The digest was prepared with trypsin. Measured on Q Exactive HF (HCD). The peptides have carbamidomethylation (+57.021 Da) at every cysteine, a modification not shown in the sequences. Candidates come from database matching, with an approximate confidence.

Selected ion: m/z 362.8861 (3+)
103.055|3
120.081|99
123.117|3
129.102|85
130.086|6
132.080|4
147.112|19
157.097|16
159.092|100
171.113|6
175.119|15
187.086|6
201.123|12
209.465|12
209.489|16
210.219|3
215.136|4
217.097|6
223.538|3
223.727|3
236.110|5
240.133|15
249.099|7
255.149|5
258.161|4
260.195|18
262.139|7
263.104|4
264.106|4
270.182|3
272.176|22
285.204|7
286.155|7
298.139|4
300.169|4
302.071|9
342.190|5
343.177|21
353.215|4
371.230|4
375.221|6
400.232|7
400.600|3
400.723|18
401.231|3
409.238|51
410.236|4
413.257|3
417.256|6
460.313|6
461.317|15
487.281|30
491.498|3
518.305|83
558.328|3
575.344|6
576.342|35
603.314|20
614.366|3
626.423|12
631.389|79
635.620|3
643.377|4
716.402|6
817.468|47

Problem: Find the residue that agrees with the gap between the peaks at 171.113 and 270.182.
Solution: A gap of 99.069 fits valine (V), residue mass 99.068.

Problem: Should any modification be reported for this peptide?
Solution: None.

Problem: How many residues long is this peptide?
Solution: A total of 9 residues.

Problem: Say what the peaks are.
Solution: 129.10 [internal GV-CO] | 157.10 [internal GV] | 159.09 [immonium W] | 171.11 [b(2)] | 175.12 [y(1)] | 258.16 [internal VW-CO] | 270.18 [b(3)] | 272.18 [internal WL-CO] | 285.20 [y(2)-H2O] | 286.16 [internal VW] | 300.17 [internal WL] | 343.18 [internal GVW] | 400.23 [y(3)-NH3] | 400.72 [y(6)-NH3^2] | 409.24 [y(6)^2] | 417.26 [y(3)] | 487.28 [y(8)^2] | 518.31 [y(4)] | 614.37 [y(5)-NH3] | 631.39 [y(5)] | 817.47 [y(6)]

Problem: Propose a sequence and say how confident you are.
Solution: IGVWLTNKR, 99%
Likely co-fragmented peptide: IEKLPMIDK (3+), giving 147.11 [y(1)] | 262.14 [y(2)] | 371.23 [b(3)] | 375.22 [y(3)] | 603.31 [y(5)] | 716.40 [y(6)]